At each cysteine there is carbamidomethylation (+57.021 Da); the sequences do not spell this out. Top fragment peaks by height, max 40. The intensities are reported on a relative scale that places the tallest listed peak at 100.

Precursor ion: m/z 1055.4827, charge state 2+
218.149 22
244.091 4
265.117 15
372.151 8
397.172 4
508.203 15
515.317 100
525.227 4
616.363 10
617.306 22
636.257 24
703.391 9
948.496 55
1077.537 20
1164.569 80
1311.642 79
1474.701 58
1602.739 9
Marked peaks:
ion	m/z
y5	515.317
y12	1164.569
y13	1311.642
y14	1474.701
y10	948.496
b5	636.257
y2	218.149
y11	1077.537
b2	265.117
b4	508.203
y6	616.363
y7	703.391
int(DQQ)	372.151
int(DQ)	244.091
Interpretation: YTDQQYFSEGSTSTPSIAK (confidence 99%)
Modified residues: none; Formula: C92H136N22O35; Matched intensity: 93%; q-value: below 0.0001; Source protein: Putative HNH nuclease YajD (yajD, Q88E82); Precursor neutral mass: 2108.951 Da; Order not shown by the fragments: Y1-T2, D3-Q4, G10-T12, P15-I17, A18-K19

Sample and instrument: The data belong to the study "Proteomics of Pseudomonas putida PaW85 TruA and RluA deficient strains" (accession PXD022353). The sample is from Pseudomonas putida KT2440. Sample conditions: strain: PaW85 (KT2440 isogenic); material: whole cells; genotype: wild type; medium: M9 glucose + casamino acids; time: mid-log phase. Cleavage enzyme: trypsin. Which instrument? LTQ Orbitrap XL.